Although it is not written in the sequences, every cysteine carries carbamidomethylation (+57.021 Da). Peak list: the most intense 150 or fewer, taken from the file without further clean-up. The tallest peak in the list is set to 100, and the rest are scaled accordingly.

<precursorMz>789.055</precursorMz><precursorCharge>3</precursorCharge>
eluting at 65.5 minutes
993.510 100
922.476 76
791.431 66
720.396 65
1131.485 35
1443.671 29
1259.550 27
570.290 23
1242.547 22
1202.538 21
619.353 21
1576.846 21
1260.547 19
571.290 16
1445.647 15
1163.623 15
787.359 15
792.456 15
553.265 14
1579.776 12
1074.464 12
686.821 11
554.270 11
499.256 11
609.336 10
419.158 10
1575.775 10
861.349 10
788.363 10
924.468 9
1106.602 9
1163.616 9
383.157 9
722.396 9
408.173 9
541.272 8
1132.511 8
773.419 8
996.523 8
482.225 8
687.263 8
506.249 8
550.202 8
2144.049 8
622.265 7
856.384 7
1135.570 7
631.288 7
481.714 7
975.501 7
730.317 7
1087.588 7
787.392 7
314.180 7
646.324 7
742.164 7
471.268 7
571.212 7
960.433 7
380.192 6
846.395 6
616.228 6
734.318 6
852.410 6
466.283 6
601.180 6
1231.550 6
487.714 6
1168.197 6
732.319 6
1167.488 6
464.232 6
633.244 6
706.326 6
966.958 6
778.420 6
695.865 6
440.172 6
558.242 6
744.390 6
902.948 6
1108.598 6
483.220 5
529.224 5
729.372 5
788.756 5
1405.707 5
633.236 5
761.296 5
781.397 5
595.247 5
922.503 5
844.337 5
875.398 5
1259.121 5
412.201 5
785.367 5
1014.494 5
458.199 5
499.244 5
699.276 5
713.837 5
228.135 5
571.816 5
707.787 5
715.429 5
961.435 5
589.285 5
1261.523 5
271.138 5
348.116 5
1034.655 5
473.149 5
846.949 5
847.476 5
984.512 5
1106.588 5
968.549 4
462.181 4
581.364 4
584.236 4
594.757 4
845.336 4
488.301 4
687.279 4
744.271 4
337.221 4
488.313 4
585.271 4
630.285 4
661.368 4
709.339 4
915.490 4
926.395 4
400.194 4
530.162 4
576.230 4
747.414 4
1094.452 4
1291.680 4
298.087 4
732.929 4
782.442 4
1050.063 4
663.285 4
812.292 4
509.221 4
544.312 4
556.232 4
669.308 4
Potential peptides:
* LDGNVACMVNGAGLAMATMDIIK	very high, 99%
Modifications: only the fixed ones; Monoisotopic mass: 2364.1310 Da; Matched intensity: 49%; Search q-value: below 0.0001; Observed mass: 2364.143 Da; Residues the ladder does not order: L1-V5, D20-K23
Interpreted peaks: 488.313 y4, 619.353 y5, 720.396 y6, 791.431 y7, 922.476 y8, 993.510 y9, 1106.602 y10, 1163.616 y11, 1291.680 y13, 1405.707 y14, 499.256 b5, 570.290 b6, 730.317 b7, 861.349 b8, 960.433 b9, 1074.464 b10, 1131.485 b11, 1202.538 b12, 1259.550 b13, 1443.671 b15, 773.419 y7-H2O, 975.501 y9-H2O, 744.390 y15-NH3^2, 383.157 b4-NH3, 482.225 b5-NH3, 553.265 b6-NH3, 844.337 b8-NH3, 1242.547 b13-NH3, 1231.550 a13, 271.138 int. GNV, 419.158 int. ATMD, 462.181 int. VACM, 571.290 b6 13C, 845.336 b8-NH3 13C, 961.435 b9 13C, 1260.547 b13 13C

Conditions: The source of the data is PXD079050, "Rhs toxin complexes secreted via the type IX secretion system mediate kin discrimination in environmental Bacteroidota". In terms of species, the sample is from Chryseobacterium nematophagum. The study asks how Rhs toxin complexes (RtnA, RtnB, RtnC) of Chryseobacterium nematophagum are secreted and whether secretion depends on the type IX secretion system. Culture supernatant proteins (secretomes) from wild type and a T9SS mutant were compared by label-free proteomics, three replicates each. Experimental condition: material: culture supernatant (secreted proteins); time: overnight culture; extract: TCA precipitation. The digesting enzyme was trypsin. Analysis was carried out on timsTOF HT.